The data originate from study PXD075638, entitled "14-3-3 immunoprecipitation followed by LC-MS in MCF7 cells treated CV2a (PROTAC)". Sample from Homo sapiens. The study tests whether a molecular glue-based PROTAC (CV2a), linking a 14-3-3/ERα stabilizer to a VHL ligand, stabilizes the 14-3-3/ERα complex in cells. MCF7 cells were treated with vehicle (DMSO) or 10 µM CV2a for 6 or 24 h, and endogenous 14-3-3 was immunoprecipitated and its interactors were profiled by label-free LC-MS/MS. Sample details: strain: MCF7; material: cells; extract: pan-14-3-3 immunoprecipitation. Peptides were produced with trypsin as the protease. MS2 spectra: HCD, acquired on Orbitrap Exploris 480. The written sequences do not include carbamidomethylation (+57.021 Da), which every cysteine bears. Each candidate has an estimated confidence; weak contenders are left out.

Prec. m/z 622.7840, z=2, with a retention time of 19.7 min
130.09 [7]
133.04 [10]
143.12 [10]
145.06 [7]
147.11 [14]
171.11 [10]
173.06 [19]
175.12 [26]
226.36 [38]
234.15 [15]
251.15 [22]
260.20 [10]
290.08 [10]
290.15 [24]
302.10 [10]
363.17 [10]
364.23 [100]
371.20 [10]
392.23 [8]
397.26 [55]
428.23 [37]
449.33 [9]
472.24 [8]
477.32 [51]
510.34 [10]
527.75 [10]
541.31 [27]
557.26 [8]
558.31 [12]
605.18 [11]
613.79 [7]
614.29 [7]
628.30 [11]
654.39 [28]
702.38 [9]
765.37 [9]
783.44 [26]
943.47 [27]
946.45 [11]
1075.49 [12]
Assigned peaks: 130.09 y1-NH3, 133.04 imm(C(cam)), 145.06 a2, 147.11 y1, 173.06 b2, 234.15 y2, 302.10 b3, 371.20 y3, 428.23 y4, 472.24 y8^2, 527.75 y9-H2O^2, 541.31 y5, 654.39 y6, 783.44 y7, 943.47 y8
Interpretation: GDECELLGHSK
Confidence: 99%
Modifications: only the fixed ones
Elemental formula: C50H81N15O20S
Precursor mass error: +2.5 ppm
Intensity explained: 34%
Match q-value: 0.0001
Taxon: Homo sapiens
Precursor neutral mass: 1243.553 Da